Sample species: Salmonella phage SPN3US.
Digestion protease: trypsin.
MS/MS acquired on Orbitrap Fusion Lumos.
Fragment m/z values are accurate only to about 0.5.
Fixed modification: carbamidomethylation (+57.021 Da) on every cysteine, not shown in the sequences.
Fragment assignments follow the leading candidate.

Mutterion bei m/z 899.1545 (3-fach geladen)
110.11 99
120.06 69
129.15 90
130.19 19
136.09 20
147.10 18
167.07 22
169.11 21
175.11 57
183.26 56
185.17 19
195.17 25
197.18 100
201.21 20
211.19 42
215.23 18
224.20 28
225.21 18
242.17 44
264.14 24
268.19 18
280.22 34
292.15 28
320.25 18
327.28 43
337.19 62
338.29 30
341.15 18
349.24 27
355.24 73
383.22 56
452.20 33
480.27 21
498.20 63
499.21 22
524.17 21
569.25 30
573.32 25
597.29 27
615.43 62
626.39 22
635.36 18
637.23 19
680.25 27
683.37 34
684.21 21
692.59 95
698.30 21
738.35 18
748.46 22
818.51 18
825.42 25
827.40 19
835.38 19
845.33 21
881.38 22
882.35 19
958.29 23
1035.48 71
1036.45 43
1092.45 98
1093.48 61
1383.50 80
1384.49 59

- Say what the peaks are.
  m/z 175.11: y1 +R
m/z 524.17: y4 +GYE
m/z 637.23: y5 +L
m/z 738.35: y6 +T
m/z 825.42: y7 +S
m/z 1035.48: y9 +PL
m/z 1092.45: y10 +G
m/z 1383.50: y13 +PGH
m/z 692.59: y13^2
m/z 242.17: b2 +KL
m/z 355.24: b3 +L
m/z 452.20: b4 +P
m/z 224.20: b2-H2O
m/z 337.19: b3-H2O
m/z 835.38: b8-NH3
m/z 327.28: a3
m/z 615.43: y17^3 or y11^2
m/z 110.11: imm(H)
m/z 120.06: imm(F)
m/z 136.09: imm(Y)
m/z 1036.45: y9 M+1
m/z 1093.48: y10 M+1
m/z 1384.49: y13 M+1

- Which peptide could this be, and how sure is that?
  KLLPLGDDVTFIPGHGPLSTLGYER [high]

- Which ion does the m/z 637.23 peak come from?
  Identity of m/z 637.23: y5 - the last 5 residues (LGYER), charge 1+.